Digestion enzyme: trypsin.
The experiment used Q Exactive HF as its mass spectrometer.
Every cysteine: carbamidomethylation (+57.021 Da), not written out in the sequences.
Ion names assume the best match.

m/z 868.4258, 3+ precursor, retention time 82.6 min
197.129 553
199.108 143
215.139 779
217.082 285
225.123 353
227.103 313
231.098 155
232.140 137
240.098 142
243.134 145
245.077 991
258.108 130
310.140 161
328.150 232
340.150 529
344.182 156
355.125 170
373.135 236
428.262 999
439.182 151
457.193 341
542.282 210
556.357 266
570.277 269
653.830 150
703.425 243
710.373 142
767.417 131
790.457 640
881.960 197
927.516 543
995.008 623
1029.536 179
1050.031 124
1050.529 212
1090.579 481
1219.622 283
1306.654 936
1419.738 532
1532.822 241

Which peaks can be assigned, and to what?
232.140: y2 +GR
428.262: y4 +PV
556.357: y5 +K
703.425: y6 +F
790.457: y7 +S
927.516: y8 +H
1090.579: y9 +Y
1219.622: y10 +E
1306.654: y11 +S
653.830: y11++
1419.738: y12 +L
710.373: y12++
1532.822: y13 +L
881.960: y15++ +TE
995.008: y17++ +PE
243.134: b2 +EI
1050.031: y18-H2O++
1050.529: y18-NH3++
225.123: b2-H2O
340.150: b3-H2O
215.139: a2
197.129: int. PV
199.108: int. PE-CO
217.082: int. SE
227.103: int. PE
231.098: int. ET
240.098: int. EQ-H2O
245.077: int. DE
258.108: int. EQ
310.140: int. PET-H2O
328.150: int. PET
344.182: int. TEL
355.125: int. DEQ-H2O
373.135: int. DEQ
457.193: int. PETE
570.277: int. PETEL

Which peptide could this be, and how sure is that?
EIDEQPETELLSEYHSFKPVGR - confident

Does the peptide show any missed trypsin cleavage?
The peptide contains none.

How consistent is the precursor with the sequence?
Since the calculated m/z is 868.4256, the error works out to +0.2 ppm.